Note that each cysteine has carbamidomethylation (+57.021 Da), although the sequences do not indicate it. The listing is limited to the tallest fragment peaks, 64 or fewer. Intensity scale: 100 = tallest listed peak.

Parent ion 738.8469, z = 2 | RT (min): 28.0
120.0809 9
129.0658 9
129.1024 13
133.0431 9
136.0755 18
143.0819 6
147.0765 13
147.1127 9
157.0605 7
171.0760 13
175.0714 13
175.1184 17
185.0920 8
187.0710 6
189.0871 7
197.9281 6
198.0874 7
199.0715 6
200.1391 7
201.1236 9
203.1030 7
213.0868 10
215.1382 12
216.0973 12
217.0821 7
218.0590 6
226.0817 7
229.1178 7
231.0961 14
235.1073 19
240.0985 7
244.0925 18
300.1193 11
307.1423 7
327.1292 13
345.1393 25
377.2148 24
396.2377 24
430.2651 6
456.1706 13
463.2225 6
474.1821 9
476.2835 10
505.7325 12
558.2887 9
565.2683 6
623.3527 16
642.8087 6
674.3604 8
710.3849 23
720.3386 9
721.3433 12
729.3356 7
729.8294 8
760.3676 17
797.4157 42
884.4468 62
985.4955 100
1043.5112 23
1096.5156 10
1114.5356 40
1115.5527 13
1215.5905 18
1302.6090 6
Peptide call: SSTETSSSSFVTTR (leaning, 70%); alternatively SSTESTSSSFVTTR (doubtful, 30%)
Neutral mass: 1475.679 Da
Matched peaks for the first candidate: y1 175.1184, y3 377.2148, y4 476.2835, y5 623.3527, y6 710.3849, y7 797.4157, y8 884.4468, y12 1302.6090, b2 175.0714, y12-18^2 642.8087, b2-18 157.0605, a2 147.0765, F immonium 120.0809

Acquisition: The protease used was trypsin. How were the ions fragmented? By HCD.